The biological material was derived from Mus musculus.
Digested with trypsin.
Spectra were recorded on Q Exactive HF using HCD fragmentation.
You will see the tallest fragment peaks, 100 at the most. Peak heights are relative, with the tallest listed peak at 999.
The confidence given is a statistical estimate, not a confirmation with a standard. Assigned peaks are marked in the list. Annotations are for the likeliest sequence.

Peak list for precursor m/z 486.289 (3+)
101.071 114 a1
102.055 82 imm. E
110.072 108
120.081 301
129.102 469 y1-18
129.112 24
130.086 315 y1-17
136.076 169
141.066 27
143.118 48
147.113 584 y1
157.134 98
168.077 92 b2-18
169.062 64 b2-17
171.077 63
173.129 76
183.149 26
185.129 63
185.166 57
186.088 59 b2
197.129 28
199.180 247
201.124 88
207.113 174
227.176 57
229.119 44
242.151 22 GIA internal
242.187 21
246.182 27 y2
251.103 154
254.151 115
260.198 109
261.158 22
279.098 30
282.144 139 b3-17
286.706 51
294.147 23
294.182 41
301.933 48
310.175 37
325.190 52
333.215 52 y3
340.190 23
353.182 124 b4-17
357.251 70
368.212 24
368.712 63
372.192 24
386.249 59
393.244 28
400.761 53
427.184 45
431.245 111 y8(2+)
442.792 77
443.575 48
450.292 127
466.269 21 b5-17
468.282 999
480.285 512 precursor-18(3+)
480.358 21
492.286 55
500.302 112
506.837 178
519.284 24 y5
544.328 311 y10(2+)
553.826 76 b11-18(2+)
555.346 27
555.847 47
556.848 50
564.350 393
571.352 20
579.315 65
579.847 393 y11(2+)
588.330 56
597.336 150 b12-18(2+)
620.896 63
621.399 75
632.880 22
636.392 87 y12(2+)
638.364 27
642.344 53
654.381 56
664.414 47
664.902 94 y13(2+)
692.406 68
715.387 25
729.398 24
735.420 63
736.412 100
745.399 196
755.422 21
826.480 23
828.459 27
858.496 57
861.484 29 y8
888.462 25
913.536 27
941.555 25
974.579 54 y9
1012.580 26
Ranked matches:
* QGIALLSRVGESVK (confidence 99%)
Mods: none
Molecular formula: C63H113N19O20
Intensity explained: 40%
Cleavages seen: 10 of 13
Protein: Sorting nexin-30 (Snx30, Q8CE50)
Organism: Mus musculus
Stretches of unproven order: S7-V9, G10-E11